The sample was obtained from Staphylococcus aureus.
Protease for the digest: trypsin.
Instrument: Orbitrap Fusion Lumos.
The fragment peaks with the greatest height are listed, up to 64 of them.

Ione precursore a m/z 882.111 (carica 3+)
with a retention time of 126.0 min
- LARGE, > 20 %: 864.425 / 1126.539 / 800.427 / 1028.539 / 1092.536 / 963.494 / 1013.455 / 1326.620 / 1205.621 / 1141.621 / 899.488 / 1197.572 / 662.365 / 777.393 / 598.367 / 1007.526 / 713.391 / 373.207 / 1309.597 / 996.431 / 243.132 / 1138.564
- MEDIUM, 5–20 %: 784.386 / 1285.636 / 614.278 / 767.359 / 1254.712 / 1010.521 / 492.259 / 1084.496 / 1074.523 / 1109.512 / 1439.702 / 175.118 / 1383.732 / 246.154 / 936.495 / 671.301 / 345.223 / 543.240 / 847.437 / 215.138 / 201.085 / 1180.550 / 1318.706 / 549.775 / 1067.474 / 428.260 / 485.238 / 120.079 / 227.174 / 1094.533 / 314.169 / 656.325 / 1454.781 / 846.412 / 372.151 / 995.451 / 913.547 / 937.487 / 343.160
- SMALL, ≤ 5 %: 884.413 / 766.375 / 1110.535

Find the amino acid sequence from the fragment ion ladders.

The precursor's neutral mass is 2643.311 Da, given m/z 882.111 and charge 3+.

Stepping through the y ions from the C-terminus, beginning from water plus a proton (19.018):
y1 175.118: +156.100 = R
y2 246.154: +71.036 = A
y3 345.223: +99.069 = V
y4 492.259: +147.036 = M(+15.99)
y6 662.365: +170.106 = maybe A + V, or G + L/I; order not shown
y7 777.393: +115.028 = D
y8 864.425: +87.032 = S
y9 963.494: +99.069 = V
y10 1092.536: +129.042 = E
y11 1205.621: +113.085 = L/I
y12 1318.706: +113.085 = L/I
Remaining mass between the last y ion and MH+: 1325.61 = a gap, left open

b ions: N-terminus first, starting mass one proton (1.007):
b2 243.132: +242.125 = maybe E + L/I, or K + N; order not shown
b4 485.238: +242.106 = maybe N + Q; order not shown
b5 614.278: +129.040 = E
b6 671.301: +57.023 = G
b7 784.386: +113.085 = L/I
b9 1013.455: +229.069 = maybe D + N; order not shown
b10 1126.539: +113.084 = L/I
b11 1197.572: +71.033 = A
b12 1326.620: +129.048 = E
b13 1439.702: +113.082 = L/I

These singly charged ions give only part of the sequence: (242.125 Da)(242.106 Da)EGL(229.069 Da)LAELLEVSD(170.106 Da)M(ox)VAR. Any L could be I.

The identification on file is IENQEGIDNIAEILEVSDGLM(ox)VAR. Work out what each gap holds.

242.125 = IE (calculated 242.127)
242.106 = NQ (calculated 242.102)
229.069 = DN (calculated 229.070)
170.106 = GL (calculated 170.106)
The peptide's calculated mass is 2643.306 Da.

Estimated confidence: 99%
Fragment ions:
175.118 → y1+
201.085 → int(AE)
215.138 → a2+
227.174 → int(IL)
243.132 → b2+
246.154 → y2+
314.169 → int(IAE)
343.160 → int(IDN)
345.223 → y3+
372.151 → int(ENQ)
428.260 → y4-CH4SO+
485.238 → b4+
492.259 → y4+
598.367 → y6-CH4SO+
614.278 → b5+
662.365 → y6+
671.301 → b6+
713.391 → y7-CH4SO+
766.375 → b7-H2O+
767.359 → b7-NH3+
777.393 → y7+
784.386 → b7+
800.427 → y8-CH4SO+
846.412 → y8-H2O+
864.425 → y8+
963.494 → y9+
995.451 → b9-H2O+
996.431 → b9-NH3+
1013.455 → b9+
1028.539 → y10-CH4SO+
1074.523 → y10-H2O+
1092.536 → y10+
1109.512 → b10-NH3+
1126.539 → b10+
1141.621 → y11-CH4SO+
1180.550 → b11-NH3+
1197.572 → b11+
1205.621 → y11+
1254.712 → y12-CH4SO+
1309.597 → b12-NH3+
1318.706 → y12+
1326.620 → b12+
1439.702 → b13+
1454.781 → y14-CH4SO+
Likely also present: SALQHAASVAAMFLTTEAVVASIPEK (3+), giving y3+ 373.207, b10+ 936.495, b11+ 1007.526, b12+ 1138.564, b13+ 1285.636